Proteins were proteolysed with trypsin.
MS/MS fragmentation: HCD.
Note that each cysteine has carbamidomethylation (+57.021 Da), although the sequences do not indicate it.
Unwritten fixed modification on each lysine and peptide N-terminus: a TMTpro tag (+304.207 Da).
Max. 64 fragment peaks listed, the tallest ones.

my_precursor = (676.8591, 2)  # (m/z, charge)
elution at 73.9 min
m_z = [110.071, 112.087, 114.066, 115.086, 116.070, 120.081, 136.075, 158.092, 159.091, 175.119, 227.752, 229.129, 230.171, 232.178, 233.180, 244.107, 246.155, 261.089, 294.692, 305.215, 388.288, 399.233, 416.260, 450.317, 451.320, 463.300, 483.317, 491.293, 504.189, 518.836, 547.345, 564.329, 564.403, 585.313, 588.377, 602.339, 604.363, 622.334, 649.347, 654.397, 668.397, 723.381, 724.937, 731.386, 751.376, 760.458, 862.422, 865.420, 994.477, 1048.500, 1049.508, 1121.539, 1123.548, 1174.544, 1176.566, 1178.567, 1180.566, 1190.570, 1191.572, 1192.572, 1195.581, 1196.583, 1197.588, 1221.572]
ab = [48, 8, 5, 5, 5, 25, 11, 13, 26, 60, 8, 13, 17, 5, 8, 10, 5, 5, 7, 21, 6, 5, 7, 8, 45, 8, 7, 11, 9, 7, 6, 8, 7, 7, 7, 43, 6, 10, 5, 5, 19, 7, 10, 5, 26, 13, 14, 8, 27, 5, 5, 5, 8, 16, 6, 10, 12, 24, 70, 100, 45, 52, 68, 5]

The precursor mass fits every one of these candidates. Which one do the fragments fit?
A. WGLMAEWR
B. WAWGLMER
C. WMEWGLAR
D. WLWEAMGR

The answer is C, WMEWGLAR.

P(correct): 99%
Peak annotations:
175.119 → y1
602.339 → y5
994.477 → b5
159.091 → imm(W)
751.376 → b3
305.215 → cleaved tag
862.422 → y7
158.092 → y1-NH3
229.129 → y2-NH3
491.293 → b1
622.334 → b2
504.189 → internal MEWG
463.300 → a1
112.087 → imm(R-NH3)
585.313 → y5-NH3
416.260 → y4
723.381 → a3
246.155 → y2
399.233 → y4-NH3
731.386 → y6